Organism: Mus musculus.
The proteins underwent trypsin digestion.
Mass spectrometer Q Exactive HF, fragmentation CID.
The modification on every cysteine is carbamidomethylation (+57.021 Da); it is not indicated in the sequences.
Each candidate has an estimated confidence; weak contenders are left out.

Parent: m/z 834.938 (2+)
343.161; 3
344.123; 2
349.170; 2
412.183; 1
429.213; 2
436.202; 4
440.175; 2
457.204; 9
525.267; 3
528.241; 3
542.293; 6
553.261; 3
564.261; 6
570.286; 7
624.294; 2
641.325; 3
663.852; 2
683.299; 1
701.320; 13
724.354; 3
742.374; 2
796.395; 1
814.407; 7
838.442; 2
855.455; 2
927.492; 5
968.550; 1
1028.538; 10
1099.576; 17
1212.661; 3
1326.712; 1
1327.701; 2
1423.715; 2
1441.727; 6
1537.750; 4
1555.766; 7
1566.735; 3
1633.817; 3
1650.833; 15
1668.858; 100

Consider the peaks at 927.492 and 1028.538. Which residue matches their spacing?
A gap of 101.046 fits threonine (T), residue mass 101.048.

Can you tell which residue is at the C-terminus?
That is lysine (K).

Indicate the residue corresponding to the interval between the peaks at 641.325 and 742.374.
The gap comes to 101.049. The residue that fits is threonine (T), residue mass 101.048.

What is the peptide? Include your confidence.
LNDNIATLLHQSSDK
Match confidence: 99%
Also possible: none close

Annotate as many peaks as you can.
349.17 y3, 436.20 y4, 564.26 y5, 701.32 y6, 814.41 y7, 927.49 y8, 1028.54 y9, 1099.58 y10, 1212.66 y11, 1326.71 y12, 663.85 y12 2+, 1441.73 y13, 1555.77 y14, 343.16 b3, 457.20 b4, 570.29 b5, 641.33 b6, 742.37 b7, 855.46 b8, 968.55 b9, 796.40 y7-H2O, 1423.72 y13-H2O, 1537.75 y14-H2O, 440.18 b4-NH3, 553.26 b5-NH3, 624.29 b6-NH3, 724.35 b7-H2O, 838.44 b8-NH3, 542.29 a5, 1668.86 parent, 344.12 int NDN

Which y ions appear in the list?
y3, y4, y5, y6, y7, y8, y9, y10, y11, y12, y13 and y14.

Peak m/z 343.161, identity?
The annotation at m/z 343.161 is b3, which stands for the first 3 residues (LND), charge 1+.

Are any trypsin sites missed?
None were missed.

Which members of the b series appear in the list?
b3, b4, b5, b6, b7, b8 and b9.